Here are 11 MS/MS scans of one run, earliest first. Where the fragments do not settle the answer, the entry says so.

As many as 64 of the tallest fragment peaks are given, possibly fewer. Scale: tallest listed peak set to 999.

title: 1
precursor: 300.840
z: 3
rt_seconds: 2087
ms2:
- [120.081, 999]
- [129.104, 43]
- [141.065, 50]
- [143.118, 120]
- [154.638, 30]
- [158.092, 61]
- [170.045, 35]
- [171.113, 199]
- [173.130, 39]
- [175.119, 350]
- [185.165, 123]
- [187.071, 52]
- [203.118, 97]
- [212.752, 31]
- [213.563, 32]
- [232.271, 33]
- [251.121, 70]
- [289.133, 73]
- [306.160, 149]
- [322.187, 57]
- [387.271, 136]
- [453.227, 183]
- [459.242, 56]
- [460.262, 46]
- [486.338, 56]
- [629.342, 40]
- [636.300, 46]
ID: IGTGLHFR
How sure: 98%
Formula: C41H65N13O10 | Share of listed intensity explained: 59% | Source protein: UDP-4-amino-4-deoxy-L-arabinose--oxoglutarate aminotransferase (arnB, B4ETL5) | Observed mass: 899.498 Da | Residues the ladder does not order: I1-G2, G4-L5
Annotation:
120.081	imm F
143.118	a2
158.092	y1-NH3
171.113	b2
175.119	y1
322.187	y2
459.242	y3
629.342	y5

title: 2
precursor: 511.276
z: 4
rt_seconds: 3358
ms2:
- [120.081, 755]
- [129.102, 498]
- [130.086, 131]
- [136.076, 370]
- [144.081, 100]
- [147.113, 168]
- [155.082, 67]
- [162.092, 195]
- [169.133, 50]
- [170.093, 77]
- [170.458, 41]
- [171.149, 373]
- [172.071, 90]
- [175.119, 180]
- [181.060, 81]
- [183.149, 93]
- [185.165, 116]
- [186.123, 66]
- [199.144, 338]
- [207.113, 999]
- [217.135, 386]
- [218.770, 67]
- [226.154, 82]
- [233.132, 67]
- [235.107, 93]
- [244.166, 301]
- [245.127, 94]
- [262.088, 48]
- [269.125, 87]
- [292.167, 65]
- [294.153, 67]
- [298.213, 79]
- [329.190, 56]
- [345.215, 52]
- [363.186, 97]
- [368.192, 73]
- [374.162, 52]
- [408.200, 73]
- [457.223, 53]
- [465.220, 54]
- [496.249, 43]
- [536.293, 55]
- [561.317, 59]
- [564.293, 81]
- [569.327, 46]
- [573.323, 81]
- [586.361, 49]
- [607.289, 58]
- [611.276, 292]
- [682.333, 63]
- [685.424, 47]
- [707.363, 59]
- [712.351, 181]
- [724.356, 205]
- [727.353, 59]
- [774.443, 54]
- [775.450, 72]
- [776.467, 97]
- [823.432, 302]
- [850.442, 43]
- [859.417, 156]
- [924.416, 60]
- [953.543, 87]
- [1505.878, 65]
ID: SFGNVHGVYKPGNVQLTPK
How sure: 90%
Formula: C93H144N26O26 | Share of listed intensity explained: 44% | Source protein: Fructose-bisphosphate aldolase (fbaA, B4EUH9) | Observed mass: 2041.075 Da | Residues the ladder does not order: S1-F2, G3-K10, P11-N13, Q15-L16
Annotation:
120.081	imm F
129.102	y1-H2O
130.086	y1-NH3
136.076	imm Y
147.113	y1
207.113	a2
226.154	y2-H2O
235.107	b2
244.166	y2
269.125	internal-PGN
345.215	y3
368.192	internal-PGNV
408.200	internal-GNVH
457.223	internal-HGVY
496.249	internal-PGNVQ
569.327	y5-NH3
586.361	y5
685.424	y6
953.543	y9

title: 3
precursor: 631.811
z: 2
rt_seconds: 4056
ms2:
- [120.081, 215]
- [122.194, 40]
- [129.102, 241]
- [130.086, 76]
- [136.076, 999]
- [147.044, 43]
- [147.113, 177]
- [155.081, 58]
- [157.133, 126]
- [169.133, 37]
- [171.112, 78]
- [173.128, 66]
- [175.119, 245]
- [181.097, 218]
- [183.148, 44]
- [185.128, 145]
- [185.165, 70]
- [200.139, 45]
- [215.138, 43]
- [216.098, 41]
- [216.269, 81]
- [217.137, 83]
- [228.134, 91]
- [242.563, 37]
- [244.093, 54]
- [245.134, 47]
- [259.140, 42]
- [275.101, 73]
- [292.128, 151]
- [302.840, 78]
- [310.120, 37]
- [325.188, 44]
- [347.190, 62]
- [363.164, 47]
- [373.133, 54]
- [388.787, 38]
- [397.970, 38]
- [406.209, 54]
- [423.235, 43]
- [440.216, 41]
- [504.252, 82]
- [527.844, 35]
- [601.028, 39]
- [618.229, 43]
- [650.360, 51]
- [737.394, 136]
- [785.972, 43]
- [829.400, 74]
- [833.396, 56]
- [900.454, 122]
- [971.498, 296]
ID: YQAYSNIFTR
How sure: 99%
Formula: C58H83N15O17 | Share of listed intensity explained: 50% | Source protein: Proline--tRNA ligase (proS, B4F249) | Observed mass: 1261.607 Da | Residues the ladder does not order: Y1-Q2, N6-I7, F8-T9
Annotation:
120.081	imm F
136.076	imm Y
175.119	y1
200.139	internal-NI-CO
228.134	internal-NI
259.140	y2-NH3
275.101	b2-NH3
292.128	b2
363.164	b3
406.209	y3-NH3
423.235	y3
650.360	y5
737.394	y6
900.454	y7
971.498	y8

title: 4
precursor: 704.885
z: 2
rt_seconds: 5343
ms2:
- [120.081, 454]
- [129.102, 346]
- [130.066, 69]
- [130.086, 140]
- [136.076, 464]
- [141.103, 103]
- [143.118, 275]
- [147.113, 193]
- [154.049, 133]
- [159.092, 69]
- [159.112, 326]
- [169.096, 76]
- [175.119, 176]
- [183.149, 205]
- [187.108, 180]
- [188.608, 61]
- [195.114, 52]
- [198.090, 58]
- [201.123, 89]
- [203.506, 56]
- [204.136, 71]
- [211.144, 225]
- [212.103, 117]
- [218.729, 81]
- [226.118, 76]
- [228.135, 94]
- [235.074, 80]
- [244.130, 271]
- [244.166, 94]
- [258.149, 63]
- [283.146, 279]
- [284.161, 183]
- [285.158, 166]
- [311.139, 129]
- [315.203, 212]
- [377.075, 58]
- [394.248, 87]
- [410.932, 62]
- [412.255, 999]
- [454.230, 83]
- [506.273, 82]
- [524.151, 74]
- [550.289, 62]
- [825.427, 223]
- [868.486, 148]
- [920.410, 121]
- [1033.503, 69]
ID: SVGINLPNMAPPAK
How sure: 90%
Formula: C62H105N17O18S | Share of listed intensity explained: 45% | Source protein: Protein translocase subunit SecA (secA, B4F102) | Observed mass: 1407.755 Da | Residues the ladder does not order: S1-V2, I4-L6, P7-A10, P12-A13
Annotation:
129.102	y1-H2O
130.086	y1-NH3
147.113	y1
159.112	a2
169.096	b2-H2O
187.108	b2
201.123	y2-NH3
226.118	b3-H2O
244.130	b3
285.158	internal-GIN
315.203	y3
394.248	y4-H2O
412.255	y4
454.230	b5-NH3
825.427	y8

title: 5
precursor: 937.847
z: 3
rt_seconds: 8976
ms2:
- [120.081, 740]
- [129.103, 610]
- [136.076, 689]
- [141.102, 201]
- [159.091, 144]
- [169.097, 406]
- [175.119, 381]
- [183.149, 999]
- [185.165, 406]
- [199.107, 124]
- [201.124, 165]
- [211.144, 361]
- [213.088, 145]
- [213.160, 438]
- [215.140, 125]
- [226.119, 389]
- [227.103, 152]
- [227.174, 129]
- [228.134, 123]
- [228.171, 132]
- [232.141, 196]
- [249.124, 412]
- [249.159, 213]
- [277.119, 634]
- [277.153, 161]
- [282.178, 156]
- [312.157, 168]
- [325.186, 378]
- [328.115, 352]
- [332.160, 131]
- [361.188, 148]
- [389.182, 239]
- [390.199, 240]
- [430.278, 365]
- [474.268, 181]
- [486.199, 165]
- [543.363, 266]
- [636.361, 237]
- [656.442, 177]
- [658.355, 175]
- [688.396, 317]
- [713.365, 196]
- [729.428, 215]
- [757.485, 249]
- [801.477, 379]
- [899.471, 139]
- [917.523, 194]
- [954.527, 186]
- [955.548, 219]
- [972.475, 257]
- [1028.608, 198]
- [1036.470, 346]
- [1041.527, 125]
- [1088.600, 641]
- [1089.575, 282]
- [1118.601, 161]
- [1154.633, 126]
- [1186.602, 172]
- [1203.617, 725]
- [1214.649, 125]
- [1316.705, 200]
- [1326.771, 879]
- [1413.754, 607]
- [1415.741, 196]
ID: YLKPLNPQYPAIPIN[+0.9840]GNC[+57.0215]TIIGVVR
How sure: 80%
Not ruled out: YLKPLNPQYPAIPINGN[+0.9840]C[+57.0215]TIIGVVR (confidence 15%)
Source protein: Phage repressor (PMI2423, B4EWP0) | Observed mass: 2810.519 Da
Annotation (first sequence):
136.076	imm Y
175.119	y1
249.159	a2
277.153	b2
325.186	internal-PLN
332.160	internal-YPA
389.182	internal-PQY
430.278	y4
543.363	y5
656.442	y6
713.365	internal-PLNPQY
729.428	b6
757.485	y7
917.523	y8
954.527	b8
1088.600	y10
1186.602	y11-NH3
1203.617	y11
1214.649	b10
1316.705	y12
1413.754	y13

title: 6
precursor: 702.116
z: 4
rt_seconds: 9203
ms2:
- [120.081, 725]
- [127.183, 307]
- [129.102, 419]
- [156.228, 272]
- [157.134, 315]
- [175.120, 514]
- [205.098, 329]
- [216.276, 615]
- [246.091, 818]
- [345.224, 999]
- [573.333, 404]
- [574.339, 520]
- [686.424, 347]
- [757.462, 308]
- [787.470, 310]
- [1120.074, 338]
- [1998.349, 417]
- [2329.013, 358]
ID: MNIPVFHDDQHGTAIISTAAIIN[+0.9840]GLR
How sure: 60%
Observed mass: 2804.435 Da
Annotation:
120.081	imm F
175.120	y1
246.091	b2
345.224	y3
573.333	y5
686.424	y6
757.462	y7

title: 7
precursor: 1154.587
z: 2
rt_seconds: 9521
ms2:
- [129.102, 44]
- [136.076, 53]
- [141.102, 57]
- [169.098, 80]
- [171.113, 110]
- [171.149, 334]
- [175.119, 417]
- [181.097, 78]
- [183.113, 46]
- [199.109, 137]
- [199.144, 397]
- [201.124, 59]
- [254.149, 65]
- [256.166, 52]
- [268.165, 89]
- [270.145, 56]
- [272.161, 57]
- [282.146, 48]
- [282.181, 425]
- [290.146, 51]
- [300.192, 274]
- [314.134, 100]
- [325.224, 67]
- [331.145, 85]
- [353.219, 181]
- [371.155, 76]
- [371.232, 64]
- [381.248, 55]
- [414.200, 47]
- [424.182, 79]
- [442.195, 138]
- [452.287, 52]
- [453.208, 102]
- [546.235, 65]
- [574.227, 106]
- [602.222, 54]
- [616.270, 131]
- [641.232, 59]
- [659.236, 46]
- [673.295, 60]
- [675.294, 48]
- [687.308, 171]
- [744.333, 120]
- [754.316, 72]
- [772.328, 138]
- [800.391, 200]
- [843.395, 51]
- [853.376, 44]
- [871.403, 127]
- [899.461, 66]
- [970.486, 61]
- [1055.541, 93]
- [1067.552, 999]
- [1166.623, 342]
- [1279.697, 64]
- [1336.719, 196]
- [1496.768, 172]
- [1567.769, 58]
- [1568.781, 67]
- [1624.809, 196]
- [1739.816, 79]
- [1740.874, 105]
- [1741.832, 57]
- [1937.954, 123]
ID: VVTAPTN[+0.9840]GAC[+57.0215]GIVPAVLAYYDR
How sure: 90%
Formula: C103H162N26O32S | Share of listed intensity explained: 81% | Source protein: L-serine dehydratase (sdaA, B4EYC1) | Observed mass: 2307.159 Da | Residues the ladder does not order: P5-T6
Annotation:
136.076	imm Y
141.102	internal-AP-CO
169.098	internal-AP
171.113	internal-GI
171.149	a2
175.119	y1
181.097	internal-PT-H2O
183.113	internal-VT-H2O
199.109	internal-PT
199.144	b2
201.124	internal-VT
254.149	internal-VTA-H2O
268.165	internal-VPA
270.145	internal-TAP
272.161	internal-VTA
282.181	b3-H2O
290.146	y2
300.192	b3
314.134	internal-PTN[+0.9840]
331.145	internal-C[+57.0215]GI
353.219	b4-H2O
371.155	internal-PTN[+0.9840]G
371.232	b4
381.248	internal-IVPA
442.195	internal-PTN[+0.9840]GA
452.287	internal-PAVLA
453.208	y3
602.222	internal-PTN[+0.9840]GAC[+57.0215]
616.270	y4
687.308	y5
800.391	y6
899.461	y7
970.486	y8
1067.552	y9
1166.623	y10
1279.697	y11
1336.719	y12
1496.768	y13
1567.769	y14
1568.781	y14 M+1
1624.809	y15
1739.816	y16
1937.954	y18

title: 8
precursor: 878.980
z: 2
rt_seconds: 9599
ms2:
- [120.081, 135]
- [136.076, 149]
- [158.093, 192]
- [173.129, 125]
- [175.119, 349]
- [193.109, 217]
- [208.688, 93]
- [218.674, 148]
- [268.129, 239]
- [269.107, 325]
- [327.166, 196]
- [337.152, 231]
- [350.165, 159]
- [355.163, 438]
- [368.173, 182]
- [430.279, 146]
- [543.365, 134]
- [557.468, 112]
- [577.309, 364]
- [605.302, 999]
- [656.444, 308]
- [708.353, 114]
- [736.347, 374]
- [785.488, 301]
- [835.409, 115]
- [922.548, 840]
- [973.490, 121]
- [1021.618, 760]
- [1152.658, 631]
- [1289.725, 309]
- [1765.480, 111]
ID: LN[-17.0265]GSIHMVHELIAALR
How sure: 70%
Observed mass: 1755.945 Da
Annotation:
158.093	y1-NH3
175.119	y1
268.129	b3
269.107	internal-HM
327.166	a4
337.152	b4-H2O
355.163	b4
368.173	internal-HMV
430.279	y4
543.365	y5
577.309	a6
605.302	b6
656.444	y6
708.353	a7
736.347	b7
785.488	y7
835.409	b8
922.548	y8
1021.618	y9
1152.658	y10
1289.725	y11

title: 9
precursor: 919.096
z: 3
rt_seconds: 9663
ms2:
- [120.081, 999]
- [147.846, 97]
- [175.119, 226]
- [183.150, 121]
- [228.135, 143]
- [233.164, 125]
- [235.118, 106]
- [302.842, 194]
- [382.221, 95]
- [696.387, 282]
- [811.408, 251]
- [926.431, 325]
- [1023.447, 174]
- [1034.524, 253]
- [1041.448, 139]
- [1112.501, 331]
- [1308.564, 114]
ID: TNDPHSATAQFFINVADN[+0.9840]DFLNFR
How sure: 90%
Formula: C123H175N33O40 | Share of listed intensity explained: 75% | Source protein: Peptidyl-prolyl cis-trans isomerase (ppiB, B4F1M7) | Observed mass: 2754.266 Da | Residues the ladder does not order: T1-Q10, F11-V15, F20-F23
Annotation:
120.081	imm F
175.119	y1
228.135	internal-IN
235.118	internal-PH
696.387	y5
811.408	y6
926.431	y7
1023.447	b10
1041.448	y8
1112.501	y9

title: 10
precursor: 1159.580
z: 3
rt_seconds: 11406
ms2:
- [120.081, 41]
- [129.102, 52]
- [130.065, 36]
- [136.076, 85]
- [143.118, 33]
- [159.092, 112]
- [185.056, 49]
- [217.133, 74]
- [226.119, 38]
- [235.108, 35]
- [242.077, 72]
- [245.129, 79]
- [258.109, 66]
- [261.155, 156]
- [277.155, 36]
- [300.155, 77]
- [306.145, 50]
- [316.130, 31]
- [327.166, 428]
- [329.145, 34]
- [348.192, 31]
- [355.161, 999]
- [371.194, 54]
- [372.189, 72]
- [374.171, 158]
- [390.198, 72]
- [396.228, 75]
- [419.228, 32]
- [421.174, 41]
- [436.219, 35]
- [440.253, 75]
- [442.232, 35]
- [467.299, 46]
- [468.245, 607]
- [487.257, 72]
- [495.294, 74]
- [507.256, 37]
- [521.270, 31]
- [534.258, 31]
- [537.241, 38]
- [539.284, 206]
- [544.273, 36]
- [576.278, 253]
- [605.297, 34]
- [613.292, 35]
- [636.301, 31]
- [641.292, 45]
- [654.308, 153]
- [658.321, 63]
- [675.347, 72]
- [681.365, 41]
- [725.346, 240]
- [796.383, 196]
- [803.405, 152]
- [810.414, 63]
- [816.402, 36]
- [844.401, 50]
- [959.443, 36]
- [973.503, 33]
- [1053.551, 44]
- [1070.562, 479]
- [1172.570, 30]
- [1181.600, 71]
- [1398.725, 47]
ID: SN[-17.0265]GIIADAAYLYPFELGNWSLQPGIGAVWENK
How sure: 70%
Observed mass: 3475.718 Da
Annotation:
120.081	imm F
129.102	y1-H2O
136.076	imm Y
159.092	imm W
185.056	b2
217.133	internal-PF-CO
226.119	internal-QP
235.108	internal-AY
242.077	b3
245.129	internal-PF
258.109	internal-ADA
261.155	y2
277.155	internal-YL
300.155	internal-IAD
306.145	internal-AAY
316.130	internal-WE
327.166	a4
329.145	internal-ADAA
348.192	internal-AYL
355.161	b4
371.194	internal-IADA
372.189	y3-H2O
374.171	internal-PFE
390.198	y3
419.228	internal-AAYL
421.174	internal-DAAY
440.253	a5
468.245	b5
487.257	y9^2+
495.294	internal-PGIGAV
521.270	b6-H2O
539.284	b6
544.273	internal-PFELG
576.278	y4
636.301	b7-H2O
654.308	b7
658.321	y5-NH3
675.347	y5
725.346	b8
796.383	b9
803.405	y7
959.443	b10
973.503	y9
1070.562	y10
1181.600	y11-NH3
1398.725	y13

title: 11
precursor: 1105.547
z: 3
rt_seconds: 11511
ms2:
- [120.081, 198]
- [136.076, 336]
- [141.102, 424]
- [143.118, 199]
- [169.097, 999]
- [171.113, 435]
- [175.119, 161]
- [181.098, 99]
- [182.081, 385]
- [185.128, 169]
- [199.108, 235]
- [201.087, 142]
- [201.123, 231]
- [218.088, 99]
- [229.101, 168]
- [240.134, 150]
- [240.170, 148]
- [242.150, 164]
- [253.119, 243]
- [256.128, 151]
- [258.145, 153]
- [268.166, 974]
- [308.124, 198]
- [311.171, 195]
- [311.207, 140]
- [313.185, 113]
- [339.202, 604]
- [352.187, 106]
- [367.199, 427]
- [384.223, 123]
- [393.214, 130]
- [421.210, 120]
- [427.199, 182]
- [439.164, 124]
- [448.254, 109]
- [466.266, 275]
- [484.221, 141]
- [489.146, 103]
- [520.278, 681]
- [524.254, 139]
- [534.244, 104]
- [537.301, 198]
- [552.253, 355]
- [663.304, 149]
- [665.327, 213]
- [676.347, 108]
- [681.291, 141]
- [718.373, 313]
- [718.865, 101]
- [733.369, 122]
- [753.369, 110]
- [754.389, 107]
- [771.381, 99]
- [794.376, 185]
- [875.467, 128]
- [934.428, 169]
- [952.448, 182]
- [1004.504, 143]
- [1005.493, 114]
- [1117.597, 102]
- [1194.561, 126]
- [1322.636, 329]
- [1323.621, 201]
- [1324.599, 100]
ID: ISGYMLESALEAGLAAAGLSASFTGPMPTPAVAY
How sure: 90%
Formula: C149H232N34O47S2 | Share of listed intensity explained: 59% | Source protein: Phosphoglucosamine mutase (glmM, B4F2B5) | Observed mass: 3313.619 Da | Residues the ladder does not order: I1-S2, S8-A9, L10-E11, A12-G13, L14-M27, P28-T29, P30-A31
Annotation:
120.081	imm F
136.076	imm Y
182.081	y1
201.123	b2
240.134	b3-H2O
242.150	internal-AGL
253.119	y2
256.128	internal-TGP
258.145	b3
268.166	internal-PAV
308.124	internal-SGY
313.185	internal-AGLA
339.202	internal-PAVA
352.187	y3
367.199	internal-PTPA
393.214	a4
421.210	b4
427.199	internal-PMPT
439.164	internal-SGYM
466.266	internal-PTPAV
520.278	y5
524.254	a5
534.244	b5-H2O
537.301	internal-PTPAVA
552.253	b5
665.327	b6
718.373	y7
794.376	b7
934.428	b9-H2O
952.448	b9
1194.561	b11
1322.636	b13

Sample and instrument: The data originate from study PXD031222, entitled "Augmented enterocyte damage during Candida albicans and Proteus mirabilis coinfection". Species listed for the study: Candida albicans and Proteus mirabilis HI4320. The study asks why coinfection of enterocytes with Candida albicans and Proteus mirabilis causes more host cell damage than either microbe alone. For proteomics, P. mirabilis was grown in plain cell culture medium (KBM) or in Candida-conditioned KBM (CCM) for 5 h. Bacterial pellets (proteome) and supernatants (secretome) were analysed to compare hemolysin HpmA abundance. Recorded for this sample: strain: HI4320; medium: KBM cell culture medium; treatment: none (unconditioned medium); time: 5 h. enzyme=trypsin. MS/MS acquired on Q Exactive HF.